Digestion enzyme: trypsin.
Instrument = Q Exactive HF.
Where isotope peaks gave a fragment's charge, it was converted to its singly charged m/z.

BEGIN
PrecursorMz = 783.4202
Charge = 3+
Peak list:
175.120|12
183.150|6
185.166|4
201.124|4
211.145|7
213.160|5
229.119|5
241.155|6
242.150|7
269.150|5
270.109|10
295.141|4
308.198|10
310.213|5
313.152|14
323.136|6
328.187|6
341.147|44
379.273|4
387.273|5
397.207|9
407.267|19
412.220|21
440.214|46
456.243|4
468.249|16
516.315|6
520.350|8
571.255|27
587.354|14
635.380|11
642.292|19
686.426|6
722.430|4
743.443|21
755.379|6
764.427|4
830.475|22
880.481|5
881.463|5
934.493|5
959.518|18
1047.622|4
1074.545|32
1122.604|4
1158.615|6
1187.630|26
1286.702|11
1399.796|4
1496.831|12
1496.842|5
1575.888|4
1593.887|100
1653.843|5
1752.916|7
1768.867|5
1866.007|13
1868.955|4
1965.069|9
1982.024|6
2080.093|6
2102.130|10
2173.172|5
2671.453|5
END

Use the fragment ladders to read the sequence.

Neutral mass 2347.239 Da (precursor m/z 783.4202, 3+).

y ladder, starting at 19.018 for water plus a proton, read from the C-terminus:
y1 175.120: +156.102 = R
y3 387.273: +212.153 = a mass that would fit L/I + V
y4 516.315: +129.042 = E
y5 587.354: +71.039 = A
y6 686.426: +99.072 = V
y7 743.443: +57.017 = G
y8 830.475: +87.032 = S
y9 959.518: +129.043 = E
y10 1074.545: +115.027 = D
y11 1187.630: +113.085 = L/I
y12 1286.702: +99.072 = V
y14 1496.831: +210.129 = a mass that would fit L/I + P
y15 1593.887: +97.056 = P
Gap from the last y ion to MH+: 754.36 = a gap, left open

b ladder, read from the N-terminal end, beginning with a proton (1.007):
b? 270.109: +269.102 = a gap, left open
b? 341.147: +71.038 = A
b? 440.214: +99.067 = V
b? 571.255: +131.041 = M
b? 642.292: +71.037 = A
b? 755.379: +113.087 = L/I

Result: [269.102]AVMALP[210.129]VLDESGVAE[212.153]R, incomplete where a mass is shown. Any L could be I.

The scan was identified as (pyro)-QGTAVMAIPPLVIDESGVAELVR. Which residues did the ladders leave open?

Gap 269.102 -> (pyro)-QGT (269.101)
Gap 210.129 -> PL (210.137)
Gap 212.153 -> LV (212.152)
Peptide mass: 2347.246 Da (calculated).

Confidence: almost certain, 99%
Fragment ions: 175.120 y1+, 183.150 IP-CO internal, 185.166 LV-CO internal, 201.124 ID-CO internal, 211.145 IP internal, 213.160 LV internal, 229.119 ID internal, 270.109 b3+, 308.198 IPP internal, 310.213 PLV internal, 313.152 a4+, 323.136 b4-H2O+, 328.187 VID internal, 341.147 b4+, 387.273 y3+, 407.267 PPLV internal, 412.220 a5+, 440.214 b5+, 516.315 y4+, 520.350 PPLVI internal, 571.255 b6+, 587.354 y5+, 635.380 PPLVID internal, 642.292 b7+, 686.426 y6+, 743.443 y7+, 755.379 b8+, 830.475 y8+, 959.518 y9+, 1074.545 y10+, 1187.630 y11+, 1286.702 y12+, 1496.831 y14+, 1575.888 y15-H2O+, 1593.887 y15+